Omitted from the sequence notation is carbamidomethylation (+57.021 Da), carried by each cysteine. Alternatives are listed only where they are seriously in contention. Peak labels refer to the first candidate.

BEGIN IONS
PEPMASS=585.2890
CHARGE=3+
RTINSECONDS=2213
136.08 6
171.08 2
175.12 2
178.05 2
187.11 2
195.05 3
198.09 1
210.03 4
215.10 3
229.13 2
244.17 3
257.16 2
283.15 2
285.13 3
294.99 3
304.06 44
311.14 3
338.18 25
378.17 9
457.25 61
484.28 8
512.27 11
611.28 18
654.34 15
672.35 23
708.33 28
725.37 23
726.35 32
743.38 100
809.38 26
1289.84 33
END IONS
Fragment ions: y1 = 175.12 | y5 = 457.25 | y5^2 = 229.13 | y7 = 672.35 | y8 = 743.38 | b2 = 215.10 | b3 = 378.17 | y7-18 = 654.34 | y8-18 = 725.37 | y8-17 = 726.35 | a2 = 187.11 | int YF-28 = 283.15 | int YF = 311.14 | immonium Y = 136.08
Candidate: VDYFVTNTAANTPGGAR
Conf.: probable, 90%
Modified residues: none
Matched intensity: 57%
Termini: one end was not made by the enzyme
Residues the ladder does not order: V1-D2, F4-A9, N11-T12, P13-A16

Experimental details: The digesting enzyme was trypsin. The spectra were recorded on Q Exactive.